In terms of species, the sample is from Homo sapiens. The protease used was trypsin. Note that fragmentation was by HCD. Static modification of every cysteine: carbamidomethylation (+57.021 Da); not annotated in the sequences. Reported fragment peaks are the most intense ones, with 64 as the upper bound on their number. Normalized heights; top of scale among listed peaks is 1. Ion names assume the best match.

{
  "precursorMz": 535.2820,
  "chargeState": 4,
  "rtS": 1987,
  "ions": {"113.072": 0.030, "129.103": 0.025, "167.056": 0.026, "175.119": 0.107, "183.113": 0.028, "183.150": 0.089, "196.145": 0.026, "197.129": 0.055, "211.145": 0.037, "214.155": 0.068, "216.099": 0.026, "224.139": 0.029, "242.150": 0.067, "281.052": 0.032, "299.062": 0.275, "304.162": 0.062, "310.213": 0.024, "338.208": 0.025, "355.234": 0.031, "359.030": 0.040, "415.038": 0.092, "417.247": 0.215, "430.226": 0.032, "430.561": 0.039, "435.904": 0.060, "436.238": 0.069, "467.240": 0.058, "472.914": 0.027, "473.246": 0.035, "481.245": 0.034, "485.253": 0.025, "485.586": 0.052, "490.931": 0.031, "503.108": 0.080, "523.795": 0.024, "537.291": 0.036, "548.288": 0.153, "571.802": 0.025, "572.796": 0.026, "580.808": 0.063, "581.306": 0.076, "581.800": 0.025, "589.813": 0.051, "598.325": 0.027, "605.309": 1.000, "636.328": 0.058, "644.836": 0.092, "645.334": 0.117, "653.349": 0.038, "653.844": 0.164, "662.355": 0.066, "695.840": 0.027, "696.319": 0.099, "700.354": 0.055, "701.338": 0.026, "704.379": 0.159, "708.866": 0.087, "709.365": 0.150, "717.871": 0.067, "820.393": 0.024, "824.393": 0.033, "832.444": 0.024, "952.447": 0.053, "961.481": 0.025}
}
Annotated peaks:
y1	175.119
a2	214.155
internal SQ	216.099
b2-H2O	224.139
b2	242.150
y2	304.162
b3-NH3	338.208
b3	355.234
y3	417.247
b8-NH3++	481.245
b9-H2O++	537.291
y4	548.288
y10-H2O++	571.802
y10++	580.808
b10-NH3++	581.306
b10++	589.813
b5	598.325
y5	605.309
b11-H2O++	644.836
b11-NH3++	645.334
b11++	653.844
y6	704.379
b12-H2O++	708.866
b12-NH3++	709.365
b12++	717.871
y7	832.444
b8-NH3	961.481
Best match: QLIQDKDHLSQQVGMLER [almost certain, 99%]
PTMs: none
Monoisotopic mass: 2137.0950 Da
Precursor error: +1.8 ppm
Bonds covered: 12 of 17
Stretches of unproven order: Q1-L2, Q4-D5, K6-H8, L9-S10